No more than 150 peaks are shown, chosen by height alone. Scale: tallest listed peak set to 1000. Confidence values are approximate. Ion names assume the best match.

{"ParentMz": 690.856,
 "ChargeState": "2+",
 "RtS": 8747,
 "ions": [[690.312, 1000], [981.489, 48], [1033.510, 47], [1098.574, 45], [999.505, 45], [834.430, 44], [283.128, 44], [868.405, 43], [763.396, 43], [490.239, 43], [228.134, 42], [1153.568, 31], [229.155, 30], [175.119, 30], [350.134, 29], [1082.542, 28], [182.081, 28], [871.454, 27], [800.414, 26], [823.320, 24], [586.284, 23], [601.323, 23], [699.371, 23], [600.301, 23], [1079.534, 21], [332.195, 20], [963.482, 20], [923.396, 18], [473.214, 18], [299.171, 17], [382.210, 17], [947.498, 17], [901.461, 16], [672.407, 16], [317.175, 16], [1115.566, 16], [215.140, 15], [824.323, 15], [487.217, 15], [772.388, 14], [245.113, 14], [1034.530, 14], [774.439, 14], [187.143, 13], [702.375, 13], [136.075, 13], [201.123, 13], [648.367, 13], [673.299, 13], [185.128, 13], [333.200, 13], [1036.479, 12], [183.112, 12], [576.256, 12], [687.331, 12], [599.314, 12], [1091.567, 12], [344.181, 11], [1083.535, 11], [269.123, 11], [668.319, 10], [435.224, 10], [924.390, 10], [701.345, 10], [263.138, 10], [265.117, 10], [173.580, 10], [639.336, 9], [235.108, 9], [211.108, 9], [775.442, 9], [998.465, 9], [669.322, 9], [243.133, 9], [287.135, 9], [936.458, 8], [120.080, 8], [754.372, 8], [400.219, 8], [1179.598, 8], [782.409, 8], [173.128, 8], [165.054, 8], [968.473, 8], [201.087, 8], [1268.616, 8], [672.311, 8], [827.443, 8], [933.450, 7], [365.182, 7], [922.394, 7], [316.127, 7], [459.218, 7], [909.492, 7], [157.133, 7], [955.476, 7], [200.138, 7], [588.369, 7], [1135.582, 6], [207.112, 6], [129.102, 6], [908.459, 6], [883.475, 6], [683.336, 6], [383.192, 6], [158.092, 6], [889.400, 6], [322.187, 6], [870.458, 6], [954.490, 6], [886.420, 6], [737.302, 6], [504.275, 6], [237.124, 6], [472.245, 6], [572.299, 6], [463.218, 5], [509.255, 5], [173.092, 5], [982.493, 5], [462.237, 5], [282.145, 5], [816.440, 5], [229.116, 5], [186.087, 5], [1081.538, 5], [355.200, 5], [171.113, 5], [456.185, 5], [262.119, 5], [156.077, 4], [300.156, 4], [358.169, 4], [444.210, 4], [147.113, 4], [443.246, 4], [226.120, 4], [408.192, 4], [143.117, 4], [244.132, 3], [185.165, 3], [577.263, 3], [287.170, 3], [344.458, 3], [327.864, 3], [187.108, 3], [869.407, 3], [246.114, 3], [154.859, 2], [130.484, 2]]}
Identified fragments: y1 +Y 182.081, y2 +T 283.128, y5 +KEV 639.336, y6 +D 754.372, y7 +N 868.405, y8 +I 981.489, y9 +T 1082.542, y10 +A 1153.568, b2 +IN 228.134, b3 +A 299.171, b4 +T 400.219, b8 870.458, b9 +E 999.505, b10 +V 1098.574, y2-H2O 265.117, y8-H2O 963.482, b2-NH3 211.108, b3-NH3 282.145, b4-H2O 382.210, b4-NH3 383.192, b10-NH3 1081.538, a2 200.138, int(NAT-H2O) 269.123, int(NAT) 287.135, int(NDK) 358.169, int(TIND) 444.210, int(NDKE) 487.217, immonium Y 136.075, y7+i 869.407, y8+i 982.493
Top candidate: INATINDKEVTY
Assignment confidence: near certain, 99%
Runners-up: none in contention
Mods: none
Calculated mass: 1379.6933 Da
Bonds covered: 10 of 11
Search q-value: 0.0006
Termini: one end was not made by the enzyme
Order not fixed by the main ion series: I1-N2

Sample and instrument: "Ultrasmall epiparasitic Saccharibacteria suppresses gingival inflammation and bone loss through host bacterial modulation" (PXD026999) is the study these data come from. The sample derives from Schaalia odontolytica. Recorded for this sample: material: cell wall; medium: brain heart infusion (BHI) broth; time: 24 h growth; extract: mutanolysin-released cell wall proteins. The protease here was trypsin. The mass spectrometer used for acquisition was Orbitrap Fusion.